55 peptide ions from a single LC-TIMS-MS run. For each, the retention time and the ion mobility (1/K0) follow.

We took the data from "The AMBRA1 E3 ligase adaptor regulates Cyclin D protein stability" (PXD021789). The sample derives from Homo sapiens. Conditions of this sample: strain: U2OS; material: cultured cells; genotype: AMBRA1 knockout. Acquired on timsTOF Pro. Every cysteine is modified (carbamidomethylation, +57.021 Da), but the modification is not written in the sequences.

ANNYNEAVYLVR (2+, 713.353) RT 18.2 min; 1/K0 = 1.023
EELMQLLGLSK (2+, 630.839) RT 30.0 min; 1/K0 = 0.941
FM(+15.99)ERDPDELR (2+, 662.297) RT 8.7 min; 1/K0 = 0.946
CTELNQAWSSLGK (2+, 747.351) RT 19.8 min; 1/K0 = 1.017
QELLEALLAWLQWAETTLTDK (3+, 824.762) RT 47.2 min; 1/K0 = 1.082
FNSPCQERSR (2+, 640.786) RT 8.1 min; 1/K0 = 0.937
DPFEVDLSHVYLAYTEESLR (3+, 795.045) RT 33.9 min; 1/K0 = 1.034
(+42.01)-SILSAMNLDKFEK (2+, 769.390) RT 18.1 min; 1/K0 = 1.039
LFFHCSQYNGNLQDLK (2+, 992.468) RT 20.4 min; 1/K0 = 1.193
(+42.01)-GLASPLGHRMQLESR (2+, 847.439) RT 15.1 min; 1/K0 = 1.101
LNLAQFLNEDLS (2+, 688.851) RT 33.7 min; 1/K0 = 0.996
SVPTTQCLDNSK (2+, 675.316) RT 8.4 min; 1/K0 = 0.963
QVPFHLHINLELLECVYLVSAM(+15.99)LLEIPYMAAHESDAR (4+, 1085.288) RT 46.9 min; 1/K0 = 1.267
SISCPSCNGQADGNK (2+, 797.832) RT 4.4 min; 1/K0 = 1.007
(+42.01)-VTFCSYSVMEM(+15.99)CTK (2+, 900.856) RT 10.9 min; 1/K0 = 1.082
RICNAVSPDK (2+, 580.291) RT 1.5 min; 1/K0 = 0.893
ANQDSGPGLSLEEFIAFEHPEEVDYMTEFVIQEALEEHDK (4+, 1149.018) RT 42.6 min; 1/K0 = 1.254
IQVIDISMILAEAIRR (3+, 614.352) RT 38.8 min; 1/K0 = 0.921
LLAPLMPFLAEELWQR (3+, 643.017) RT 42.1 min; 1/K0 = 0.962
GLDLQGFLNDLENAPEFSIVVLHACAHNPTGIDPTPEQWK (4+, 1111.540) RT 42.5 min; 1/K0 = 1.172
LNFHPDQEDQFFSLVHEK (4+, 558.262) RT 24.3 min; 1/K0 = 0.861
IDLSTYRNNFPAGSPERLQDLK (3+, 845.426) RT 26.5 min; 1/K0 = 1.017
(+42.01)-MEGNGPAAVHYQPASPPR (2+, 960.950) RT 16.8 min; 1/K0 = 1.146
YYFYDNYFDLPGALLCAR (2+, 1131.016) RT 36.9 min; 1/K0 = 1.258
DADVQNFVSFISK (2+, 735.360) RT 27.9 min; 1/K0 = 1.011
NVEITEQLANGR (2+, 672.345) RT 14.9 min; 1/K0 = 0.973
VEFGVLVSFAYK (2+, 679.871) RT 30.6 min; 1/K0 = 0.990
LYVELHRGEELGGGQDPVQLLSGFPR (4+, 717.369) RT 27.8 min; 1/K0 = 0.959
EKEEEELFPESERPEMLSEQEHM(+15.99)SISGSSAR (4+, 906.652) RT 18.7 min; 1/K0 = 1.078
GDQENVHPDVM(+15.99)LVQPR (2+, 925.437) RT 15.1 min; 1/K0 = 1.124
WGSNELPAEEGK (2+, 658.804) RT 12.9 min; 1/K0 = 0.936
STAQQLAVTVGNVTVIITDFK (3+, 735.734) RT 37.9 min; 1/K0 = 0.991
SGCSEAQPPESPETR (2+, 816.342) RT 7.0 min; 1/K0 = 1.024
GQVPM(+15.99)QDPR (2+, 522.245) RT 2.2 min; 1/K0 = 0.858
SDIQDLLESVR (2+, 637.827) RT 26.2 min; 1/K0 = 0.931
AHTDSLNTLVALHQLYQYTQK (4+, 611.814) RT 26.8 min; 1/K0 = 0.868
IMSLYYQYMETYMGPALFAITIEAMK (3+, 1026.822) RT 46.9 min; 1/K0 = 1.247
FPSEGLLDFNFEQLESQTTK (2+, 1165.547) RT 33.7 min; 1/K0 = 1.255
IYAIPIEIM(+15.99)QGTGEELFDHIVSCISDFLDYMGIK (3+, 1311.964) RT 47.1 min; 1/K0 = 1.223
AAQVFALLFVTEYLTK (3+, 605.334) RT 42.9 min; 1/K0 = 0.922
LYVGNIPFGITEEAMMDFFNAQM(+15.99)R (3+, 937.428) RT 43.3 min; 1/K0 = 1.128
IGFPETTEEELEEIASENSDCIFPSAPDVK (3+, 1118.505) RT 35.1 min; 1/K0 = 1.251
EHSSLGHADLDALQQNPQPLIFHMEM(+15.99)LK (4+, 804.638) RT 24.2 min; 1/K0 = 1.030
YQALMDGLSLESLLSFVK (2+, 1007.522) RT 42.6 min; 1/K0 = 1.203
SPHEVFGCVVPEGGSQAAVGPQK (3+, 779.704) RT 17.9 min; 1/K0 = 1.012
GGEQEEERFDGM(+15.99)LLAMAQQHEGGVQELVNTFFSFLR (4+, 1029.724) RT 46.1 min; 1/K0 = 1.026
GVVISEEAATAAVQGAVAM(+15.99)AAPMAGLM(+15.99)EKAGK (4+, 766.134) RT 37.8 min; 1/K0 = 0.995
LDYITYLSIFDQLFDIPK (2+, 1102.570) RT 46.9 min; 1/K0 = 1.257
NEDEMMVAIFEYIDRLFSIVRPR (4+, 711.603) RT 47.0 min; 1/K0 = 0.948
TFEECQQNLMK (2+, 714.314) RT 13.1 min; 1/K0 = 1.005
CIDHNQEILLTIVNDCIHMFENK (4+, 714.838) RT 37.6 min; 1/K0 = 0.913
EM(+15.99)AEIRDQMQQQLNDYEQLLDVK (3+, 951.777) RT 29.0 min; 1/K0 = 1.031
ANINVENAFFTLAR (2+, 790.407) RT 29.3 min; 1/K0 = 1.054
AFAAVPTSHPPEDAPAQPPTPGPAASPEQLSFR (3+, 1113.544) RT 22.9 min; 1/K0 = 1.137
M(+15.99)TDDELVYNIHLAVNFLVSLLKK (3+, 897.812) RT 47.0 min; 1/K0 = 1.116